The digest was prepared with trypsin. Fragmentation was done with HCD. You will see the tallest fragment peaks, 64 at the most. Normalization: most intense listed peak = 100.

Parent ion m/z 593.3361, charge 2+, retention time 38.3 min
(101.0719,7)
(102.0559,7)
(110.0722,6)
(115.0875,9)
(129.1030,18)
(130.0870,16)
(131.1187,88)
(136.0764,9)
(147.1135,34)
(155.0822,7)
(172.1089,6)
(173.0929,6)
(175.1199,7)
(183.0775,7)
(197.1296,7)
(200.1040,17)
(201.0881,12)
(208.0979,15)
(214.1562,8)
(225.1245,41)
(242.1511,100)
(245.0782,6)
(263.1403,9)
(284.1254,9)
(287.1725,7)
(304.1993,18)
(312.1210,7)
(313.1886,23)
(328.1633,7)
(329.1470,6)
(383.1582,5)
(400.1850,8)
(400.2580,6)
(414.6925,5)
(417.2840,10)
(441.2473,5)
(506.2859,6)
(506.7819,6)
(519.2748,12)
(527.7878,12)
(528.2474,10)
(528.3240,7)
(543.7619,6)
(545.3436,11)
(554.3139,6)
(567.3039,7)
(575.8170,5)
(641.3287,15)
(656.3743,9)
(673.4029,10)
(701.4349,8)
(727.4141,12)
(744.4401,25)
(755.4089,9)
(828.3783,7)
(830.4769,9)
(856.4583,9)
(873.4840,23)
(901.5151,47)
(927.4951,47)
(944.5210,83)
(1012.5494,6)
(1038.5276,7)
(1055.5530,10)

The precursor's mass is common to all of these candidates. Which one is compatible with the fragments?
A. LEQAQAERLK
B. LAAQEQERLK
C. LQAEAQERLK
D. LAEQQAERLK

C, namely LQAEAQERLK. Per candidate, the matched b and y ions number 4 for A, 4 for B, 9 for C and 4 for D.

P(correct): 0.99
Fragment assignments:
147.1135 y1
545.3436 y4
673.4029 y5
744.4401 y6
873.4840 y7
944.5210 y8
242.1511 b2
313.1886 b3
641.3287 b6
129.1030 y1-H2O
130.0870 y1-NH3
656.3743 y5-NH3
727.4141 y6-NH3
856.4583 y7-NH3
927.4951 y8-NH3
1055.5530 y9-NH3
527.7878 y9-H2O++
225.1245 b2-NH3
214.1562 a2
172.1089 int(QA-CO)
173.0929 int(AE-CO)
183.0775 int(AE-H2O)
200.1040 int(QA)
201.0881 int(AE)
329.1470 int(QAE)
400.1850 int(QAEA)
101.0719 imm. Q
102.0559 imm. E